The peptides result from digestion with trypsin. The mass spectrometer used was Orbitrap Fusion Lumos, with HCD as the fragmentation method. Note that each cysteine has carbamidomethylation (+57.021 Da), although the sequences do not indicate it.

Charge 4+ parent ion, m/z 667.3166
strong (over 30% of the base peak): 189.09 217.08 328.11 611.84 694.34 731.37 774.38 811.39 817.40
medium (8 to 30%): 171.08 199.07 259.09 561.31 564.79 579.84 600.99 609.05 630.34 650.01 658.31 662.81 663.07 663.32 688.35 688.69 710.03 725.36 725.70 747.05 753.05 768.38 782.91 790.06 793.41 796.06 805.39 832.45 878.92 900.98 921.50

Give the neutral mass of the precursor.
M = (m/z − 1.00728) × 4 = 2665.237 Da.

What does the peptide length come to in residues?
The peptide is 22 residues long.

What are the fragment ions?
y5 (694.34), y6 +V (793.41), y7 +K (921.50), y9 2+ +TV (561.31), y10 2+ +T (611.84), y13 2+ +DQV (782.91), y14 2+ +V (832.45), y15 2+ +H (900.98), y15 3+ (600.99), y16 3+ +F (650.01), y17 3+ +D (688.35), y18 3+ +E (731.37), y19 3+ +E (774.38), y20 3+ +E (817.40), b2 +DT (217.08), b17 3+ (658.31), y5-CH4SO (630.34), y10-CH4SO 2+ (579.84), b2-H2O (199.07), b3-H2O (328.11), a2 (189.09), precursor-H2O 4+ (662.81), precursor-NH3 4+ (663.07), EE internal (259.09), precursor-NH3 4+ isotope (663.32), y17 3+ isotope (688.69)

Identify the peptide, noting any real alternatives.
DTEEEDFHVDQVTTVKVPM[+15.9949]M[+15.9949]KR [firm]

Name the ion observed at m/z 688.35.
The signal at m/z 688.35 corresponds to y17 3+, namely the last 17 residues (DFHVDQVTTVKVPMMKR), charge 3+.

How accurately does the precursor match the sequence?
Against the calculated m/z of 667.3164, the error is +0.3 ppm.